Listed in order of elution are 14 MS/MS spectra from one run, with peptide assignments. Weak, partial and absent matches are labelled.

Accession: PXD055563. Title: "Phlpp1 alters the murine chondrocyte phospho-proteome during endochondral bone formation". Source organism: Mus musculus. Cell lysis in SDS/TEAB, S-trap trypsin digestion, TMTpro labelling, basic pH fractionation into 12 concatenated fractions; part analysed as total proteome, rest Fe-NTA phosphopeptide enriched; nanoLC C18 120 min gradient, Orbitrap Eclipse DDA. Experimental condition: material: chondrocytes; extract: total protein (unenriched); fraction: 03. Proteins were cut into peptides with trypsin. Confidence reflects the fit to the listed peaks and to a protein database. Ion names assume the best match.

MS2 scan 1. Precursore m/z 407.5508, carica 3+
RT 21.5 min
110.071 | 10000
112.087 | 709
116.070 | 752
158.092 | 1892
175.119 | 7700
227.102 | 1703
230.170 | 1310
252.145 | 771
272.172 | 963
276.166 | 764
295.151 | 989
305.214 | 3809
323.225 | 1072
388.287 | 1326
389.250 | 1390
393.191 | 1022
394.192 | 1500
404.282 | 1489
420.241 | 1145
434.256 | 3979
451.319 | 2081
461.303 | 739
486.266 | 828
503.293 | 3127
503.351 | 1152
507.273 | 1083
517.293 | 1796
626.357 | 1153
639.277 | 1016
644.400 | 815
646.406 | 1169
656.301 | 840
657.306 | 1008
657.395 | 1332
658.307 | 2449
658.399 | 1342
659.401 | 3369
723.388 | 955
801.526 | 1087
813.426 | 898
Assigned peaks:
y_1 175.119
y_2 276.166
y_3 389.250
y_4 503.293
b_1 434.256
y_1-NH3 158.092
y_4-NH3 486.266
y_6-CH4SO 723.388
b_2-CH4SO 517.293
immonium H 110.071
immonium R-NH3 112.087
tag ion 305.214
Shortlist:
1. (tmtpro)-EM(ox)HNLTR [0.98]
Calculated monoisotopic mass: 1219.6304 Da

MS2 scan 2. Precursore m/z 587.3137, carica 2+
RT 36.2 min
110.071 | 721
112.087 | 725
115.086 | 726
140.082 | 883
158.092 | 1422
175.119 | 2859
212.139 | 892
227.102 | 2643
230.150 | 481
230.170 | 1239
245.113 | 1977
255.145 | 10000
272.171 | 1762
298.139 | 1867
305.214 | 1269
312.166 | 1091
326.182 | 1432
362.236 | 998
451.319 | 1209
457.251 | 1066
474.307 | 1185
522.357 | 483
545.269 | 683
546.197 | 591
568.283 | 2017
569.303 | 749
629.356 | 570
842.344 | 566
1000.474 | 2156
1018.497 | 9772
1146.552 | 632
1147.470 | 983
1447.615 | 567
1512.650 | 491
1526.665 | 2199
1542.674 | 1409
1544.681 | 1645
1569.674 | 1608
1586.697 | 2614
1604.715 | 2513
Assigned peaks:
y_1 175.119
y_1-NH3 158.092
immonium R-NH3 112.087
tag ion 305.214
Shortlist:
1. (tmtpro)-ATFSGSSGR [0.60]
2. (tmtpro)-GPEGAPGER [0.05]

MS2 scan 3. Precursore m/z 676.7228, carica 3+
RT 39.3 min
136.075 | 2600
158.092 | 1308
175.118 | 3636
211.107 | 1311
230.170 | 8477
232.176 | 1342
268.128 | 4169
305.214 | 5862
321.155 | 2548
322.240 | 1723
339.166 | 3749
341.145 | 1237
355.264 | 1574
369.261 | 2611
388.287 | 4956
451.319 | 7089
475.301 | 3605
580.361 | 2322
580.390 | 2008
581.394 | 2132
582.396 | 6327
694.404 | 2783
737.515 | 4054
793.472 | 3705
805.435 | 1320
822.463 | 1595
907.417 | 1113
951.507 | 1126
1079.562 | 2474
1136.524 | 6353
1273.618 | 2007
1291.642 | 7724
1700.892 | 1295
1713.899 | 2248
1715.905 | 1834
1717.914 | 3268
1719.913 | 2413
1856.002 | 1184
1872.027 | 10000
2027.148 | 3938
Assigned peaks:
y_1 451.319
y_2 580.361
y_3 694.404
y_4 822.463
y_5 951.507
y_6 1079.562
y_8 1291.642
b_1 737.515
b_1(2+) 369.261
b_3(2+) 475.301
y_4-NH3 805.435
internal-PDQ 341.145
tag ion 305.214
Shortlist:
1. (tmtpro)-K(tmtpro)PDQEQNEK(tmtpro) [0.99]
Calculated monoisotopic mass: 2027.1469 Da

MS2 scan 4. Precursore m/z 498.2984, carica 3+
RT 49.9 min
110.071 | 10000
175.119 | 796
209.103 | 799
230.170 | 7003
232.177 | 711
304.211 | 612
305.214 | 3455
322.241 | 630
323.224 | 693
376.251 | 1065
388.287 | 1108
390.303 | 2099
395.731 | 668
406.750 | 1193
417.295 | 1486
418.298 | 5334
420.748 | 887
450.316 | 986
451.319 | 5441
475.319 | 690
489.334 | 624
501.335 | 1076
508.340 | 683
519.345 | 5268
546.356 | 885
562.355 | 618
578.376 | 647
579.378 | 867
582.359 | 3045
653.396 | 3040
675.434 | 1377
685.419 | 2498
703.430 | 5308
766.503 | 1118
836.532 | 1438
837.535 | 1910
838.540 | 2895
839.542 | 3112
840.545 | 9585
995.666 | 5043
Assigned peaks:
y_1 451.319
y_2 582.359
y_3 653.396
y_4(2+) 395.731
b_1 418.298
b_2 519.345
b_4 703.430
b_5(2+) 420.748
b_2-H2O 501.335
b_4-H2O 685.419
a_1 390.303
a_4 675.434
internal-HA 209.103
immonium H 110.071
tag ion 305.214
Shortlist:
1. (tmtpro)-ITPSHAMK(tmtpro) [0.99]
Calculated monoisotopic mass: 1491.8729 Da

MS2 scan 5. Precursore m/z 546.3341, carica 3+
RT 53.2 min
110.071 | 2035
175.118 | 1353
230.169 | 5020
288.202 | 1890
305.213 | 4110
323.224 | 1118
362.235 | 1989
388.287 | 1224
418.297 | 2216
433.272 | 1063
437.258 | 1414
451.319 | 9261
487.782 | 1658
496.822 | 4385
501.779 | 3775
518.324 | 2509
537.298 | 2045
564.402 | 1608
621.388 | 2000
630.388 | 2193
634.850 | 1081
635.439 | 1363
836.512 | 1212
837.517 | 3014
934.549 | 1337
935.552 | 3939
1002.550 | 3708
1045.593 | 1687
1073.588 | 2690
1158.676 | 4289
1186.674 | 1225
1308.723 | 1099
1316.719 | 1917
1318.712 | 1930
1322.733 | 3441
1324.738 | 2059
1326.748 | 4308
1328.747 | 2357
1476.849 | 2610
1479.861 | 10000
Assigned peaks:
y_1 451.319
y_2 564.402
y_3 635.439
b_5(2+) 437.258
b_6 1002.550
b_6(2+) 501.779
b_7 1073.588
b_7(2+) 537.298
b_8 1186.674
y_8-H2O 1158.676
b_3-NH3 630.388
a_7 1045.593
tag ion 305.213
Shortlist:
1. (tmtpro)-RVSPEEAIK(tmtpro) [0.99]
Calculated monoisotopic mass: 1635.9805 Da

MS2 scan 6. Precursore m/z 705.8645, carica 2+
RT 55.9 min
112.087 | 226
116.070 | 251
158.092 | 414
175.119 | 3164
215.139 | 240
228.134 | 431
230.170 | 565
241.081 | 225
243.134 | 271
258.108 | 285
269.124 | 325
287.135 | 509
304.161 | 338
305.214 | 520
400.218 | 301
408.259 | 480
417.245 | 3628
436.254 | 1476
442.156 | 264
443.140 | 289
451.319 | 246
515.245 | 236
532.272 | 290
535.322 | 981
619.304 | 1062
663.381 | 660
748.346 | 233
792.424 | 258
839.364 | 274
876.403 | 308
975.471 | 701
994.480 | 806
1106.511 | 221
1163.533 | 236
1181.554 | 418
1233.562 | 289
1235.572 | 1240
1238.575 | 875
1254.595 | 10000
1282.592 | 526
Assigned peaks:
y_1 175.119
y_2 304.161
y_3 417.245
y_4 532.272
y_5 619.304
y_6 748.346
y_7 876.403
y_8 975.471
b_1 436.254
b_2 535.322
b_3 663.381
b_4 792.424
b_6 994.480
y_1-NH3 158.092
y_2-NH3 287.135
y_3-NH3 400.218
y_4-NH3 515.245
a_1 408.259
internal-LE-CO 215.139
internal-VQ 228.134
internal-LE 243.134
internal-QE 258.108
immonium R-NH3 112.087
tag ion 305.214
Shortlist:
1. (tmtpro)-MVQESDLER [0.99]
Calculated monoisotopic mass: 1409.7145 Da

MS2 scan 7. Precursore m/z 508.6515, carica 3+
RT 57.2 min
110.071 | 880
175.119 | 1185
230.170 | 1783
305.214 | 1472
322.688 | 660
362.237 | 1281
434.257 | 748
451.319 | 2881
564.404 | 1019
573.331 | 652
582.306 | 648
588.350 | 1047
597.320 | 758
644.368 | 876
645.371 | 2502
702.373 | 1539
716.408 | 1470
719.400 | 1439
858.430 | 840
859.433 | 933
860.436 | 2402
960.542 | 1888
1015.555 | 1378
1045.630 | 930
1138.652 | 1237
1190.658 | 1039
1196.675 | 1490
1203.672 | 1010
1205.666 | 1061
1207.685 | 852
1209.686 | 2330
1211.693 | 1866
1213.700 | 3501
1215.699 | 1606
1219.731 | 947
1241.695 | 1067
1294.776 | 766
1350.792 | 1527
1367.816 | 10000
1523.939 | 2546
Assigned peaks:
y_1 451.319
y_2 564.404
b_3 719.400
b_5 960.542
y_6-H2O 1045.630
b_2-NH3 573.331
b_3-NH3 702.373
precursor 1523.939
tag ion 305.214
Shortlist:
1. (tmtpro)-REEIQLK(tmtpro) [0.60]
2. (tmtpro)-ERLEQIK(tmtpro) [0.25]
3. (tmtpro)-ELREQLK(tmtpro) [0.05]

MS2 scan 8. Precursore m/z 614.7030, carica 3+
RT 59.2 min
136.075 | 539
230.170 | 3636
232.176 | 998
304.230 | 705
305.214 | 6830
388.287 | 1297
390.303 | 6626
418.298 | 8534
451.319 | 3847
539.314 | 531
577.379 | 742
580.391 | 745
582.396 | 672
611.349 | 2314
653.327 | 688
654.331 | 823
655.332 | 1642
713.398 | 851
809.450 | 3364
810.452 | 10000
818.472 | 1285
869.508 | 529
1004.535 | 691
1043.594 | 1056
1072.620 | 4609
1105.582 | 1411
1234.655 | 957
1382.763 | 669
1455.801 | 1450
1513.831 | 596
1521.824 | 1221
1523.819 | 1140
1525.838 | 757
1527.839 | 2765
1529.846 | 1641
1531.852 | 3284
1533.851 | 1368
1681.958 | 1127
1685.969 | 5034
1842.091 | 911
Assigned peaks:
y_1 451.319
y_4 818.472
y_6 1004.535
y_7 1105.582
precursor 1842.091
immonium Y 136.075
tag ion 305.214
Shortlist:
1. (tmtpro)-K(tmtpro)TGEGFYK(tmtpro) [0.90]
Calculated monoisotopic mass: 1841.0869 Da

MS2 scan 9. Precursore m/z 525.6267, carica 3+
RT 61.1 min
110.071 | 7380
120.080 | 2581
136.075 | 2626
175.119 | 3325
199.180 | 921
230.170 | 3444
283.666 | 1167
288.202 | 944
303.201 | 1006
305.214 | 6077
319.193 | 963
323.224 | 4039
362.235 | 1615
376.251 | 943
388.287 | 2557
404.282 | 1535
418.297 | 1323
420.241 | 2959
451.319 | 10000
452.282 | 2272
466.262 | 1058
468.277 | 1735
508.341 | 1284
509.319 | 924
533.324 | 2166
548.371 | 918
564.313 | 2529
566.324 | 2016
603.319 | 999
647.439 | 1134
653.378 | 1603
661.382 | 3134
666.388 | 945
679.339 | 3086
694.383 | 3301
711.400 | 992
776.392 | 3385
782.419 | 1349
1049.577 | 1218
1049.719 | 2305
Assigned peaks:
y_1 451.319
y_3 653.378
y_4 782.419
b_1 452.282
b_2 566.324
b_3 694.383
a_3 666.388
immonium F 120.080
tag ion 305.214
Shortlist:
1. (tmtpro)-FNQVESDK(tmtpro) [0.99]
Calculated monoisotopic mass: 1573.8597 Da

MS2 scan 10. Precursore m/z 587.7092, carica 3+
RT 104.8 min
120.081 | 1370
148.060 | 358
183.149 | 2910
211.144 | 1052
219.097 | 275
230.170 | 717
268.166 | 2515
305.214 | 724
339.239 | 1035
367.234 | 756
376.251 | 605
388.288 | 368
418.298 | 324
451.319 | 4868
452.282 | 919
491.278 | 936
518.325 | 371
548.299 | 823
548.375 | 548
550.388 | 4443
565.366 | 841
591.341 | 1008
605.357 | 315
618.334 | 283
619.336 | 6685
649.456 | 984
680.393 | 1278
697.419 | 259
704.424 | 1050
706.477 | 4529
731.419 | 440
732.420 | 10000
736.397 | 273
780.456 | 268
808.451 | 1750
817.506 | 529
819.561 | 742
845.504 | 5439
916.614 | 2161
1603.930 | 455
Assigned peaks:
y_1 451.319
y_2 550.388
y_3 649.456
y_4 706.477
y_5 819.561
y_6 916.614
b_1 376.251
b_2 491.278
b_3 548.299
b_4 619.336
b_5 732.420
b_6 845.504
a_4 591.341
a_5 704.424
a_6 817.506
internal-LP-CO 183.149
internal-LP 211.144
internal-PIG 268.166
internal-PIGV 367.234
tag ion 305.214
Shortlist:
1. (tmtpro)-ADGALLPIGVVK(tmtpro) [0.99]
Calculated monoisotopic mass: 1760.1057 Da

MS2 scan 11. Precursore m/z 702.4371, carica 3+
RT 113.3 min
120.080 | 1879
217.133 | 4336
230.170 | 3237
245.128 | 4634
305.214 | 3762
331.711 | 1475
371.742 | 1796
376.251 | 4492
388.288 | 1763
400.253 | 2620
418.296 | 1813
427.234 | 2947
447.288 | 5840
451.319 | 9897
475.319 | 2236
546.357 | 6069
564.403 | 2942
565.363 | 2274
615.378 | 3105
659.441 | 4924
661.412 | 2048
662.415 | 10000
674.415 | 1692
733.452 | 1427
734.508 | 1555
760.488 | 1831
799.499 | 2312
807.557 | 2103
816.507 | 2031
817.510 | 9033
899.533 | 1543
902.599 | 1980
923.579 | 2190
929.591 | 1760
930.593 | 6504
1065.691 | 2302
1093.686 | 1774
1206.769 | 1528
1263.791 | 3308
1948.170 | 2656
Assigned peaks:
y_1 451.319
y_2 564.403
y_5 899.533
b_3 923.579
b_5 1093.686
b_6 1206.769
b_7 1263.791
a_5 1065.691
immonium F 120.080
tag ion 305.214
Shortlist:
1. (tmtpro)-K(tmtpro)ADGLLGMFLK(tmtpro) [0.98]
Calculated monoisotopic mass: 2104.2900 Da

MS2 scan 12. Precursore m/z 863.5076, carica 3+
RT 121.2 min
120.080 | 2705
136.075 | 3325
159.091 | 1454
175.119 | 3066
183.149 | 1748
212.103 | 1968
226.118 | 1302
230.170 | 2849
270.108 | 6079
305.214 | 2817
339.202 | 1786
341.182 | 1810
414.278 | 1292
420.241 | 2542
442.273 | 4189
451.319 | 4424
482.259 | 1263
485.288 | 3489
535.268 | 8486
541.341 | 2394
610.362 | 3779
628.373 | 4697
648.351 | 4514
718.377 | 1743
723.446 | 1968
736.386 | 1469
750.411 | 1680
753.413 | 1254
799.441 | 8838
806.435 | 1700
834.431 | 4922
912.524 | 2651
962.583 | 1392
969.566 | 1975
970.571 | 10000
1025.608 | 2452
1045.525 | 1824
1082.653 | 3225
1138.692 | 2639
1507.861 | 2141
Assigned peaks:
y_1 175.119
y_8 799.441
y_9 912.524
y_10 1025.608
y_11 1138.692
b_1 442.273
b_2 541.341
b_3 628.373
b_6 969.566
b_6(2+) 485.288
b_7 1082.653
b_3-H2O 610.362
b_4-H2O 723.446
a_1 414.278
internal-PGD 270.108
internal-IPQ 339.202
internal-PGDVL 482.259
tag ion 305.214
Shortlist:
1. (tmtpro)-HVSILDLPGDVLIIPQATLGGR [0.90]
Calculated monoisotopic mass: 2587.5022 Da

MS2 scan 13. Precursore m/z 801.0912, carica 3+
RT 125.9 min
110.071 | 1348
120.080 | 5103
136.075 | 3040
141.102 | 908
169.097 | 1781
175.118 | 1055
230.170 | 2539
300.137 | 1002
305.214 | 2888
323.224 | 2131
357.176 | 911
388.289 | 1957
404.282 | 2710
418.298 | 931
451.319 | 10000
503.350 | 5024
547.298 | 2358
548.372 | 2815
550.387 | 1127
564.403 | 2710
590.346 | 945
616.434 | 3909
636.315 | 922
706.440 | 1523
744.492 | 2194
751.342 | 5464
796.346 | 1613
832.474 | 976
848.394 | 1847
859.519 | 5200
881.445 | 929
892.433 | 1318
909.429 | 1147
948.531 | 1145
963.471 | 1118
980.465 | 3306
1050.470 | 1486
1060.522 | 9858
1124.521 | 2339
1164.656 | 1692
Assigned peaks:
y_1 175.118
y_10 1124.521
b_1 404.282
b_2 503.350
b_3 616.434
b_4 744.492
b_5 859.519
b_8 1164.656
y_8-CH4SO 892.433
y_9-CH4SO 963.471
y_10-CH4SO 1060.522
internal-LQD 357.176
immonium F 120.080
tag ion 305.214
Shortlist:
1. (tmtpro)-VVLQDFTGIPAM(ox)VDFAAMR [0.50]
2. (tmtpro)-VVLQDFTGIPAMVDFAAM(ox)R [0.40]

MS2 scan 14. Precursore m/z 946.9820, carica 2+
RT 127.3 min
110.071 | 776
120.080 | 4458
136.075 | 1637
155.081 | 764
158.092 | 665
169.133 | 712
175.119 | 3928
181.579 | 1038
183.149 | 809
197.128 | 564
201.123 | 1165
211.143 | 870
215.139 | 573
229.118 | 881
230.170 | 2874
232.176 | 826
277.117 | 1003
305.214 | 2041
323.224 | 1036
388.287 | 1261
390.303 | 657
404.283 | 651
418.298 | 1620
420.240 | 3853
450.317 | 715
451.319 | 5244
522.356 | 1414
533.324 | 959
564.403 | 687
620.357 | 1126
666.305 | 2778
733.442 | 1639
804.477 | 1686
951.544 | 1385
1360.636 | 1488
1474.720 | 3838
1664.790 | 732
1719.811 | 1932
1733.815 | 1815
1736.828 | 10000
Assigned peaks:
y_1 175.119
y_6 666.305
y_12 1360.636
b_1 420.240
b_2 533.324
b_3 620.357
b_4 733.442
b_5 804.477
b_6 951.544
y_1-NH3 158.092
immonium F 120.080
tag ion 305.214
Shortlist:
1. (tmtpro)-DISLAFFEAASMMR [0.99]
Calculated monoisotopic mass: 1891.9497 Da